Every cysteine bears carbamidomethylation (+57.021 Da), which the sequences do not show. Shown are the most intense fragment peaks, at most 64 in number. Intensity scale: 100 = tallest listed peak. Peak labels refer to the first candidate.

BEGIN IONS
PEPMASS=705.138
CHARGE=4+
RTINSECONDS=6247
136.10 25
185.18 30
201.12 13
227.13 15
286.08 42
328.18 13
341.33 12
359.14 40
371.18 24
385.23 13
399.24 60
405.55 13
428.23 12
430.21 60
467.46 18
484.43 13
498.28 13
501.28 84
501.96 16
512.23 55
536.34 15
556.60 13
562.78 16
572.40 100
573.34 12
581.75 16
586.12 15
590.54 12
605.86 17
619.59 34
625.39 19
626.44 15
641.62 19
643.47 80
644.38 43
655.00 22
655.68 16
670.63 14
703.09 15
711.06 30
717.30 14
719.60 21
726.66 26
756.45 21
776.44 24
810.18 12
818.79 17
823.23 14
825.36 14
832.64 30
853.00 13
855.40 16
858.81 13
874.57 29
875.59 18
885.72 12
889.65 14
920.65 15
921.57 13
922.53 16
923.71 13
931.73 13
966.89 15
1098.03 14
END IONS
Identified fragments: 359.14 y3, 430.21 y4, 501.28 y5, 572.40 y6, 643.47 y7, 756.45 y8, 286.08 b3, 399.24 b4, 512.23 b5, 625.39 b6, 931.73 b17^2, 922.53 b17-18^2, 573.34 y6 iso1, 644.38 y7 iso1
Match: ADVILIVGNRPWDGELIAEIAAAAPSR
Conf.: confident
Mods: none; Elemental formula: C126H205N35O38; Calculated mass: 2816.5185 Da; Intensity explained: 43%; Bonds covered: 11 of 26; Neutral mass: 2816.523 Da; Stretches of unproven order: A1-V3, V7-I17, A18-E19, P25-R27

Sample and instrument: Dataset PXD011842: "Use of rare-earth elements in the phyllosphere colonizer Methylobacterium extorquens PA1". Derived from Methylorubrum extorquens PA1. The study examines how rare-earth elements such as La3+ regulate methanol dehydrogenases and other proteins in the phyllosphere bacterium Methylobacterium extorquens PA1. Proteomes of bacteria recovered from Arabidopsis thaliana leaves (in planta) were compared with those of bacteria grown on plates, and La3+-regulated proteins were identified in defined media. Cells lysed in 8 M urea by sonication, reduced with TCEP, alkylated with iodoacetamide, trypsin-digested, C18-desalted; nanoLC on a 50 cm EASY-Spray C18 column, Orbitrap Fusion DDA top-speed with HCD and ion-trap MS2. Sample details: strain: PA1; material: bacterial cells. For digestion, trypsin was used. Instrument used: Orbitrap Fusion. Fragmentation used: HCD. Expect fragment mass errors of up to 0.5 m/z.